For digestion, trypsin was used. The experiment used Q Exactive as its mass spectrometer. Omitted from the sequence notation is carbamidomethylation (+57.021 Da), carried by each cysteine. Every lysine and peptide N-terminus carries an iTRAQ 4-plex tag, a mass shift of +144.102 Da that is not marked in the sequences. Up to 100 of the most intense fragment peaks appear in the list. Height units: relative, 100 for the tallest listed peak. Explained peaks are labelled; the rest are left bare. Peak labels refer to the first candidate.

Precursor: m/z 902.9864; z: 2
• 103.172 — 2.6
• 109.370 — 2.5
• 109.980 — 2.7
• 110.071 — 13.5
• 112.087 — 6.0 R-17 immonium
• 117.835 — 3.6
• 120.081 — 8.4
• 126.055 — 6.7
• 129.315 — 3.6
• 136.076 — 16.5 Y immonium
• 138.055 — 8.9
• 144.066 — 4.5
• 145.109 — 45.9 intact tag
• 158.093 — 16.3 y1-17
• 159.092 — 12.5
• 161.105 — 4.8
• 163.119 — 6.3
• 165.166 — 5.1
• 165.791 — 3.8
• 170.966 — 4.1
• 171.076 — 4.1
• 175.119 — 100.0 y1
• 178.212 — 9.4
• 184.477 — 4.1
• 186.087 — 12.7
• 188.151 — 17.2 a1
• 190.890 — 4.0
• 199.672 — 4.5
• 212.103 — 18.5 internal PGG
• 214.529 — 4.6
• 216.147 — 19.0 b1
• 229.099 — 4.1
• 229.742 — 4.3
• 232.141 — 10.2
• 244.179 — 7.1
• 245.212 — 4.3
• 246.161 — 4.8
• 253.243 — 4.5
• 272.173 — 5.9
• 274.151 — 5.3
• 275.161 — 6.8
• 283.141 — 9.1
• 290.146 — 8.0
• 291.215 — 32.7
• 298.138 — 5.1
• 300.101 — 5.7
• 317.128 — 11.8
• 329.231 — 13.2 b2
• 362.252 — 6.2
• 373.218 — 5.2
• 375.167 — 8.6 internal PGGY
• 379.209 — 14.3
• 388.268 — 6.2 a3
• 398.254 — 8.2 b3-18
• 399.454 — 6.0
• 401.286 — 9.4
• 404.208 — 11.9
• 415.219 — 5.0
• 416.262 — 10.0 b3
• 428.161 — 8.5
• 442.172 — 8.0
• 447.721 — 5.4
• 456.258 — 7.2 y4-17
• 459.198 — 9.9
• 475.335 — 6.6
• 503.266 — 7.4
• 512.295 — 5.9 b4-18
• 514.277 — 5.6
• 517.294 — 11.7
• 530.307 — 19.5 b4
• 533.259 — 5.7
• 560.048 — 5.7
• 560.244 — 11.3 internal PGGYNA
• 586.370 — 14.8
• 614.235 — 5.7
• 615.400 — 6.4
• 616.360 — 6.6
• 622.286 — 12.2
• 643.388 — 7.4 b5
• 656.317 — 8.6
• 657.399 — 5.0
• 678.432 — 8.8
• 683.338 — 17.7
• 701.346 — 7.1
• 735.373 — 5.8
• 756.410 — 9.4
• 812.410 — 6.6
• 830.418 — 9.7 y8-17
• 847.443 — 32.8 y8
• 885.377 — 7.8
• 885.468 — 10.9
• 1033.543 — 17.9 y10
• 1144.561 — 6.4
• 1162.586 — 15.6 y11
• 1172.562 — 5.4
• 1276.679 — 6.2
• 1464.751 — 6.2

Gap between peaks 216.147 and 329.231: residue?
Peak-to-peak difference 113.084; matches leucine or isoleucine (L/I), residue mass 113.084.

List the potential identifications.
ALSNLESVPGGYNALR (99%)

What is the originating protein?
Ubiquilin-4 (Ubqln4, Q99NB8), residues 263 to 278.

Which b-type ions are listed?
b1, b2, b3, b4 and b5.